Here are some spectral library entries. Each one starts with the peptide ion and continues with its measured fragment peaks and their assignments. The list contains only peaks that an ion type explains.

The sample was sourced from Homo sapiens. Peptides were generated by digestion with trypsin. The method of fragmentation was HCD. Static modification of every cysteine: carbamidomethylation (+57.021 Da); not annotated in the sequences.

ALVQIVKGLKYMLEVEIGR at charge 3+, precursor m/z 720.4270
136.076: 5.40 imm. Y, 157.134: 70.64 a2, 175.119: 8.25 y1, 185.129: 93.04 b2, 228.134: 44.73 internal VQ
232.142: 10.15 y2, 284.197: 40.69 b3, 341.220: 11.16 internal LVQ, 345.224: 40.05 y3, 412.257: 28.16 b4
474.269: 41.66 y4, 525.342: 13.90 b5, 573.337: 90.73 y5, 624.407: 12.05 b6, 702.380: 100.00 y6
815.459: 76.03 y7, 922.607: 38.82 b9, 946.500: 37.77 y8, 1109.565: 50.64 y9
Certainty: 0.99

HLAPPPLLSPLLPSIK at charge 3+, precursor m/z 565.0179
110.071: 16.52 imm. H, 129.102: 7.06 y1-H2O, 147.112: 5.40 y1, 157.097: 4.03 internal SP-CO, 183.149: 12.38 internal PL-CO
185.092: 5.48 internal SP, 201.123: 6.27 internal LS, 210.122: 5.36 b4^2, 211.143: 18.80 internal PL, 251.149: 5.07 b2
258.649: 80.27 b5^2, 260.196: 4.32 y2, 280.165: 6.65 internal LSP-H2O, 298.175: 18.33 internal LSP, 304.176: 4.91 b3-H2O
307.175: 47.39 b6^2, 322.186: 28.20 b3, 324.226: 7.30 internal PLL, 384.254: 49.95 y7^2, 405.248: 34.77 internal PPPL
411.259: 7.62 internal PLLS, 419.238: 54.00 b4, 427.769: 5.14 y8^2, 444.279: 100.00 y4, 516.295: 4.94 b5
518.332: 14.47 internal PPPLL, 557.363: 27.98 y5, 605.366: 5.78 internal PPPLLS, 670.448: 16.17 y6, 698.435: 5.28 a7
726.426: 87.21 b7, 767.498: 75.44 y7, 769.494: 4.63 y15-H2O^2, 839.512: 5.56 b8, 854.531: 48.02 y8
967.618: 15.17 y9
Certainty: 0.99